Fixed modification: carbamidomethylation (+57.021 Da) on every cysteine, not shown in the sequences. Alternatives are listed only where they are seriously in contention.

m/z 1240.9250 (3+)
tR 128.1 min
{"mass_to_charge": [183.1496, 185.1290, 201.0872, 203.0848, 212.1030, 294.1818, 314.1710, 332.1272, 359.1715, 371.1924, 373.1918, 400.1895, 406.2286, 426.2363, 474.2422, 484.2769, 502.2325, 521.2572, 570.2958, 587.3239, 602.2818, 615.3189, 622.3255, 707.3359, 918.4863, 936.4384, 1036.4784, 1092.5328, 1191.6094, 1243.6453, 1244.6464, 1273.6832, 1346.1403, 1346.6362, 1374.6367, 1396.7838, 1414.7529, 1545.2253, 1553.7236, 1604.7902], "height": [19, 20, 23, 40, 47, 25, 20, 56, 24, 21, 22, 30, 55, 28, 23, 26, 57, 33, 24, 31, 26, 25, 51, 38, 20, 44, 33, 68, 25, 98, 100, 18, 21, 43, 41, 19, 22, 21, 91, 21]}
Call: MAELGLPNFGPTFSVSCGNHGGDALVGVTQWDATSK (0.90)
Formula: C162H246N44O53S2
Mass error: +4.9 ppm
Bond coverage: 12 of 35
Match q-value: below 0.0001
Source protein: Branched-chain amino acid ABC transporter, periplasmic branched-chain amino acid binding protein, putative (SPO3291, Q5LNC1)
Protein positions: 354-389
Species: Ruegeria pomeroyi
Peak assignments:
185.13	internal AL
201.09	internal AE
203.08	b2
212.10	internal PN
314.17	internal AEL
332.13	b3
359.17	internal PNF
371.19	internal AELG
406.23	y4
502.23	b5
521.26	y5
587.32	a6
615.32	b6
707.34	y6
936.44	y8
1092.53	y10
1191.61	y11
1374.64	y27++
1553.72	y30++
1604.79	y16

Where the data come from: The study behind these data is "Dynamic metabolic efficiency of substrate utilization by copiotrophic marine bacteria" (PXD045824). Organisms in this study: Alteromonas macleodii and Ruegeria pomeroyi DSS-3. Experimental condition: strain: DSS-3; material: cells; medium: glucose + acetate. The digest was prepared with trypsin. Tandem mass spectra were obtained on Orbitrap Fusion.